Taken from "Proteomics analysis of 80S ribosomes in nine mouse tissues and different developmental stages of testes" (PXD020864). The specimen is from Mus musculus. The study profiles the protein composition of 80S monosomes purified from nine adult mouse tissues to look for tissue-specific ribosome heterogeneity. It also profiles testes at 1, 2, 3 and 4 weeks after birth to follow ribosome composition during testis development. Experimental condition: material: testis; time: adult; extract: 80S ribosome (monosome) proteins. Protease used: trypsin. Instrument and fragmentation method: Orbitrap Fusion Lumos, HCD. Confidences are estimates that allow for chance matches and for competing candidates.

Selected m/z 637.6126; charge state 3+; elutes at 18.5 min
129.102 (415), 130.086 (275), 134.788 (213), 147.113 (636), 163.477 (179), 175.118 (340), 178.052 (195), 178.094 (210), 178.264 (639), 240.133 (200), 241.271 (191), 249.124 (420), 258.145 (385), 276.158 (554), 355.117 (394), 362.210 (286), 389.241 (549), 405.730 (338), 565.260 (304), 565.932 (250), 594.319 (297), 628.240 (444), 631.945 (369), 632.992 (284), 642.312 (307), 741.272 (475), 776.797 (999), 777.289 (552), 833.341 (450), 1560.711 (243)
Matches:
* C(cam)GHLC(cam)PESC(cam)HDQALVK (90%)
PTMs: carbamidomethylation on C1, carbamidomethylation on C5 and carbamidomethylation on C9
Theoretical neutral mass: 1909.8233 Da
Mass error: -3.8 ppm
Backbone bonds with an ion: 7 of 15
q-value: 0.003
Protein's organism: Mus musculus
Precursor neutral mass: 1909.816 Da
Residues the ladder does not order: C1-H3, L4-C5, P6-C9, H10-Q12
Explained peaks: 776.797 (b13^2), 147.113 (y1), 741.272 (b12^2), 833.341 (b14^2), 628.240 (b5), 129.102 (y1-H2O), 355.117 (b3), 631.945 (prec-NH3^3), 405.730 (y7^2), 642.312 (y11^2), 130.086 (y1-NH3)